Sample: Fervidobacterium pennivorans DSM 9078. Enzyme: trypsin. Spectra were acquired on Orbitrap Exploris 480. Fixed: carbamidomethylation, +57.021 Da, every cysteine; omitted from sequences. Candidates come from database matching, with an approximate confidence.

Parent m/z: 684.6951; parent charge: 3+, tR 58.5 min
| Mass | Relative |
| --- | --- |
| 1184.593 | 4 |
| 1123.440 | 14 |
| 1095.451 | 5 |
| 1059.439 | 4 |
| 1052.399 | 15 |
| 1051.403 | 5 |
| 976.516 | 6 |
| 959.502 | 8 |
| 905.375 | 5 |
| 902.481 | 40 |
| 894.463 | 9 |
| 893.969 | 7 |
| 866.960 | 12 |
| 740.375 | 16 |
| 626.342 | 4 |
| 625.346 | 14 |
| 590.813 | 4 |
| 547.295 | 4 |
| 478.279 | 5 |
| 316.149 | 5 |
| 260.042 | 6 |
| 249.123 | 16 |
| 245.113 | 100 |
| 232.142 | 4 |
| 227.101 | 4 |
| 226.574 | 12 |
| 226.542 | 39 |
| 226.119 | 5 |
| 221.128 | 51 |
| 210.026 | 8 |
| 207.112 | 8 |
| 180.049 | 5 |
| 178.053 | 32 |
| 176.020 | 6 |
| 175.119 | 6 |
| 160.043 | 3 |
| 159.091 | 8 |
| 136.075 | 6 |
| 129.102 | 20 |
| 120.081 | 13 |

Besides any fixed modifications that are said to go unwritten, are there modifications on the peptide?
No.

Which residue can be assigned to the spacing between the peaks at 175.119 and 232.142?
A gap of 57.023 fits glycine (G), residue mass 57.021.

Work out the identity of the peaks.
120.081: immonium F
175.119: y(1)
221.128: a(2)
232.142: y(2)
249.123: b(2)
478.279: y(4)
547.295: y(9) 2+
590.813: y(10) 2+
625.346: y(5)
740.375: y(6)
866.960: y(15) 2+
893.969: y(16)-NH3 2+
894.463: y(16)-NH3 2+ M+1
902.481: y(16) 2+
959.502: b(9)

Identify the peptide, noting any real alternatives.
TFAGLRPESPQKDFFVGR - 0.99

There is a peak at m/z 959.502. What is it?
The peak at m/z 959.502 comes from b(9), that is, the first 9 residues (TFAGLRPES), charge 1+.

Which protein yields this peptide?
Dehydrogenase (Ferpe_0972, H9UC39), residues 310 to 327.

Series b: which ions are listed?
b2 and b9.

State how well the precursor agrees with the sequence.
Computed m/z 684.6936, giving +2.2 ppm error.